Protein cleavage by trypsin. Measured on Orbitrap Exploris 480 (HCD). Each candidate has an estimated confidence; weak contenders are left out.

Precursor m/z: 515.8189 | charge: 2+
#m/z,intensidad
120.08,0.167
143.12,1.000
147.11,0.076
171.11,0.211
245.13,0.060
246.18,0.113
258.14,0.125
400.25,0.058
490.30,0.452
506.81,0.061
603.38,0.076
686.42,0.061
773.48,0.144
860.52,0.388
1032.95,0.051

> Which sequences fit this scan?
GISGLLPFVK
How sure: firm, 99%

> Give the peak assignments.
- 147.11: y1
- 246.18: y2
- 490.30: y4
- 603.38: y5
- 773.48: y7
- 860.52: y8
- 171.11: b2
- 258.14: b3
- 143.12: a2
- 506.81: prec-H2O 2+
- 245.13: internal-PF
- 120.08: imm F

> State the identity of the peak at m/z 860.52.
The signal at m/z 860.52 is annotated y8: the last 8 residues (SGLLPFVK), charge 1+.

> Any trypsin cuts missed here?
No missed cleavages.